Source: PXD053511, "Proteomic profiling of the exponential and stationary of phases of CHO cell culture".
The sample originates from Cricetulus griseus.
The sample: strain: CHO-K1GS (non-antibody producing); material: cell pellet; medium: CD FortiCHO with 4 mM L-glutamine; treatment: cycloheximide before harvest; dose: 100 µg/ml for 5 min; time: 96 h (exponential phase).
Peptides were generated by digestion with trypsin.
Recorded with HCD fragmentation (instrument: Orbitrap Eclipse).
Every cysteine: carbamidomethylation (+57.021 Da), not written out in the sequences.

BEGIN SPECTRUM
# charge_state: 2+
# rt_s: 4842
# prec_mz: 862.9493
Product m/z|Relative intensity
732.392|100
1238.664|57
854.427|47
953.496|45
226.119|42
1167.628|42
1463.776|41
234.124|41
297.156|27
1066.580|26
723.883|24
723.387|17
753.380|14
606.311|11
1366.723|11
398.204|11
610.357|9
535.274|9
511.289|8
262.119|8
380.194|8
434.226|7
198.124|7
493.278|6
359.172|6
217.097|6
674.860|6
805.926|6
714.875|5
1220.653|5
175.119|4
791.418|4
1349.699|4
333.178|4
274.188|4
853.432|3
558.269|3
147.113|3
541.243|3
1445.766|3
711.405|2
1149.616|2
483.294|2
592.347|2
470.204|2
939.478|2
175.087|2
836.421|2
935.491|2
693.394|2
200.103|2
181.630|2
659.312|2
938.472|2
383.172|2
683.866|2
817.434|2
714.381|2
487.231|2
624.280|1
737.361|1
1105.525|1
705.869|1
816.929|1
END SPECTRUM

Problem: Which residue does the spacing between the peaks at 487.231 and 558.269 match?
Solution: Measured gap 71.038 versus residue mass 71.037: a match to alanine (A).

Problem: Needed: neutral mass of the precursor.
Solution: M = (m/z − 1.00728) × 2 = 1723.884 Da.

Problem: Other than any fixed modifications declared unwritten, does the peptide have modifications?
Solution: No, none to report.

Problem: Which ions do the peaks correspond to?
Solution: {"147.113": "y1", "198.124": "internal PQ-CO", "200.103": "internal QA", "226.119": "internal PQ", "234.124": "a2", "262.119": "b2", "297.156": "internal PQA", "333.178": "y3", "359.172": "b3", "398.204": "internal PQAT", "434.226": "y4", "470.204": "b4-NH3", "487.231": "b4", "511.289": "internal PQATL", "535.274": "y5", "541.243": "b5-NH3", "558.269": "b5", "606.311": "y6", "610.357": "internal PQATLV", "659.312": "b6", "674.860": "y13-H2O^2", "683.866": "y13^2", "723.387": "y14-H2O^2", "723.883": "y14-NH3^2", "732.392": "y14^2", "753.380": "y7", "805.926": "y15^2", "836.421": "y8-H2O", "854.427": "y8", "935.491": "y9-H2O", "953.496": "y9", "1066.580": "y10", "1149.616": "y11-H2O", "1167.628": "y11", "1220.653": "y12-H2O", "1238.664": "y12", "1349.699": "y13-NH3", "1366.723": "y13", "1445.766": "y14-H2O", "1463.776": "y14"}

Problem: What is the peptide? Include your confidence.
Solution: NFPQATLVTFATTGEK - 99%

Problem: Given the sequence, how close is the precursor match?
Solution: The error is +3.4 ppm, given a calculated m/z of 862.9463.

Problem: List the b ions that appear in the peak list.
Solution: b2, b3, b4, b5 and b6.

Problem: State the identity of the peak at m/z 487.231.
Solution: m/z 487.231: b4, the first 4 residues (NFPQ), charge 1+.